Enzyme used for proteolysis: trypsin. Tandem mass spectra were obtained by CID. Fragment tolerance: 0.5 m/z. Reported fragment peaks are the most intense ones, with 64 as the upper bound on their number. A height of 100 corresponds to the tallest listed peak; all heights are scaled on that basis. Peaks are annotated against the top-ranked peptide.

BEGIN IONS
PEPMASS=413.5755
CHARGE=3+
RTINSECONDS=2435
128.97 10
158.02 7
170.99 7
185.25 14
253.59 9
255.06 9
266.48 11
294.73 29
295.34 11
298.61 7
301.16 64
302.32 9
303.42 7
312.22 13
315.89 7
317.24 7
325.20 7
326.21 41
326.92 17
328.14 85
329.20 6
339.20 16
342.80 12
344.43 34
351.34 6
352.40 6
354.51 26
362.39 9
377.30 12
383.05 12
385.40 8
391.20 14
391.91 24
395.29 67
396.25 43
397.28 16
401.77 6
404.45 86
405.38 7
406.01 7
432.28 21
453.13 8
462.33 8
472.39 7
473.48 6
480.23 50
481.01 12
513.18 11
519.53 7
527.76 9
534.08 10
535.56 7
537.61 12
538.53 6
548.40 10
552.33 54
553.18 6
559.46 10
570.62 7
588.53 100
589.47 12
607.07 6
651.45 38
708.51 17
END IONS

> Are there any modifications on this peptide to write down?
No, nothing to report.

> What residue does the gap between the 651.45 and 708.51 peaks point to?
gap=57.06; residue=glycine (G); residue mass=57.02

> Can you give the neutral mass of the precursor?
A neutral mass of 1237.705 Da follows from (m/z − 1.00728) × 3.

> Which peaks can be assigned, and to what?
y5(2+): 266.48
y6(2+): 294.73
b6(2+): 326.21
y7(2+): 344.43
b3: 352.40
b8-H2O(2+): 395.29
b8(2+): 404.45
y4: 432.28
b4: 453.13
b5: 552.33
b5 iso1: 553.18
y6: 588.53
y6 iso1: 589.47
b6: 651.45
b7: 708.51

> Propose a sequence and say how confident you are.
  DHVTVVGVATIK (confidence 0.99)